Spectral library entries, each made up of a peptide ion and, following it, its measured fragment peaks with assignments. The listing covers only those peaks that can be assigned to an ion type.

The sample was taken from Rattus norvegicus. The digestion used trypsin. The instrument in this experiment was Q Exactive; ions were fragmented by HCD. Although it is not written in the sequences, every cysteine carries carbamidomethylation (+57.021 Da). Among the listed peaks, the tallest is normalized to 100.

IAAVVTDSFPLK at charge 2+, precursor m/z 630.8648
[143.118,22] [internal AV-CO] [147.112,20] [y(1)] [157.134,45] [a(2)] [171.114,10] [internal AV] [183.150,8] [internal PL-CO]
[185.129,100] [b(2)] [201.123,15] [internal VT] [211.145,13] [internal PL] [242.151,11] [internal AAV] [256.166,72] [b(3)]
[260.197,11] [y(2)] [327.240,18] [a(4)] [341.219,8] [internal AAVV] [355.235,13] [b(4)] [357.249,57] [y(3)]
[591.353,16] [y(5)] [706.376,9] [y(6)] [807.421,33] [y(7)] [906.493,58] [y(8)] [1005.566,18] [y(9)]
[1076.600,29] [y(10)] [1147.636,18] [y(11)]
How sure: confident, 99%

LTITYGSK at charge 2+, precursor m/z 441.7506
[147.112,14] [y(1)] [187.144,100] [a(2)] [197.129,24] [b(2)-H2O] [215.139,55] [b(2)] [216.136,8] [y(2)-H2O]
[234.145,21] [y(2)] [237.123,12] [internal TY-CO] [265.118,8] [internal TY] [273.155,5] [y(3)-H2O] [291.167,54] [y(3)]
[298.176,4] [internal TIT-H2O] [316.187,4] [internal TIT] [322.139,6] [internal TYG] [409.171,5] [internal TYGS] [436.217,4] [y(4)-H2O]
[454.230,57] [y(4)] [537.267,7] [y(5)-H2O] [555.276,83] [y(5)] [650.351,11] [y(6)-H2O] [668.360,96] [y(6)]
[751.395,8] [y(7)-H2O] [769.410,70] [y(7)]
How sure: confident, 99%

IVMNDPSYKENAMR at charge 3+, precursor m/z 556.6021
[175.119,22] [y(1)] [185.165,100] [a(2)] [213.160,30] [b(2)] [361.119,21] [internal MND] [548.269,25] [y(9)++]
[620.284,20] [y(5)] [748.374,19] [y(6)] [911.444,11] [y(7)] [998.467,12] [y(8)] [1095.525,48] [y(9)]
How sure: confident, 99%